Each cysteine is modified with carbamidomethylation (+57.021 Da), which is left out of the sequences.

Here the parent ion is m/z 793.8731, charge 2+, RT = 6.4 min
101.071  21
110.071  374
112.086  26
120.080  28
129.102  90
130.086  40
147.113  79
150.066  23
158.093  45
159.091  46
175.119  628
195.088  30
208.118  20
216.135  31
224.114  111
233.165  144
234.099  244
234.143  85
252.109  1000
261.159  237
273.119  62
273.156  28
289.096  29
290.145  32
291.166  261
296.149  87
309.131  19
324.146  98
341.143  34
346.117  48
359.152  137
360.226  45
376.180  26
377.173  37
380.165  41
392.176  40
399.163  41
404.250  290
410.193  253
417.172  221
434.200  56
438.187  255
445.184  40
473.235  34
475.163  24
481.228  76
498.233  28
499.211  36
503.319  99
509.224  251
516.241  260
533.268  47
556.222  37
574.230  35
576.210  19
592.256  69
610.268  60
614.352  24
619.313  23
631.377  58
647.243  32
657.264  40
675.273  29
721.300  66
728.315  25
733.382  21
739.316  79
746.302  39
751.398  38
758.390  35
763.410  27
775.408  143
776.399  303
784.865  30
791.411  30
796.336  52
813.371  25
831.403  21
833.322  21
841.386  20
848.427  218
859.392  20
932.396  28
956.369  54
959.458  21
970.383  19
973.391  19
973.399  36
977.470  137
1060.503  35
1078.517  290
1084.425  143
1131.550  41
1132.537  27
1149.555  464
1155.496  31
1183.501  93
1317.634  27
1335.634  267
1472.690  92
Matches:
  GGHWATEGCQVLGSK [secure, 99%]
Monoisotopic mass: 1585.7307 Da
Precursor error: +0.6 ppm
Share of listed intensity explained: 65%
Peak annotations: 101.071: immonium Q; 110.071: immonium H; 129.102: y(1)-H2O+; 130.086: y(1)-NH3+; 147.113: y(1)+; 159.091: immonium W; 195.088: GH internal; 216.135: y(2)-H2O+; 224.114: a(3)+; 234.099: b(3)-H2O+; 234.143: y(2)+; 252.109: b(3)+; 273.156: y(3)-H2O+; 289.096: CQ internal; 291.166: y(3)+; 296.149: HW-CO internal; 324.146: HW internal; 346.117: GCQ internal; 404.250: y(4)+; 410.193: a(4)+; 438.187: b(4)+; 445.184: GCQV internal; 475.163: EGCQ internal; 481.228: a(5)+; 503.319: y(5)+; 509.224: b(5)+; 592.256: b(11)++; 610.268: b(6)+; 614.352: y(6)-NH3+; 631.377: y(6)+; 721.300: b(7)-H2O+; 739.316: b(7)+; 784.865: precursor-H2O++; 791.411: y(7)+; 796.336: b(8)+; 831.403: y(8)-NH3+; 848.427: y(8)+; 956.369: b(9)+; 959.458: y(9)-H2O+; 977.470: y(9)+; 1060.503: y(10)-H2O+; 1078.517: y(10)+; 1084.425: b(10)+; 1131.550: y(11)-H2O+; 1132.537: y(11)-NH3+; 1149.555: y(11)+; 1155.496: a(11)+; 1183.501: b(11)+; 1317.634: y(12)-H2O+; 1335.634: y(12)+; 1472.690: y(13)+

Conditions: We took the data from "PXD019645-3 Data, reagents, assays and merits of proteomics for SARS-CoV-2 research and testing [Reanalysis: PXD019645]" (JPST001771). The study provides deep proteomes of cell line models used in SARS-CoV-2 research (Calu-3, Caco-2, ACE2-transfected A549, Vero E6) and follows proteome changes upon SARS-CoV-2 infection of Vero E6 cells. It also builds spectral libraries for DIA and PRM assays of viral proteins. Digested with trypsin. The peptides were measured on Orbitrap Fusion Lumos.